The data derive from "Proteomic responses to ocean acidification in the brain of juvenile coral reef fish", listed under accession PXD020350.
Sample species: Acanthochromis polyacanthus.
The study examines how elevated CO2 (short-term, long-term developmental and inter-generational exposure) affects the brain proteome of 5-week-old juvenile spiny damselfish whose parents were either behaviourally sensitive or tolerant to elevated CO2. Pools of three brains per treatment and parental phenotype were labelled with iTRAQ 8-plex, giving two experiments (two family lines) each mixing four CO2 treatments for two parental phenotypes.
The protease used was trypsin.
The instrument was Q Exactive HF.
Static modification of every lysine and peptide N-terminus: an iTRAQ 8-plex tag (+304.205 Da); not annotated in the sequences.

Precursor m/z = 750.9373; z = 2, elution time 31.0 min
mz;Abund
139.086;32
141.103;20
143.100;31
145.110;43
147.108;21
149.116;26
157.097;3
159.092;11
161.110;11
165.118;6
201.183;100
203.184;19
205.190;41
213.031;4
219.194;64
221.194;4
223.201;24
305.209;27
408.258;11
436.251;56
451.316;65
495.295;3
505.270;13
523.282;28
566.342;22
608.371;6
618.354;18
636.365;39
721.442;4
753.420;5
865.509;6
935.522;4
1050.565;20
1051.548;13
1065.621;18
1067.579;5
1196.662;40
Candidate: MSIIWDK
ID confidence: 0.50
Not ruled out: MSLIWDK (prob. 0.50)
These differ only by I and L, which have the same mass.
Identified fragments (best match):
ion	m/z
y1+	451.316
b1+	436.251
b3+	636.365
b2+	523.282
whole tag	305.209
y2+	566.342
y6+	1065.621
b3-H2O+	618.354
b2-H2O+	505.270
a1+	408.258
W immonium	159.092
y4+	865.509
a3+	608.371
b5+	935.522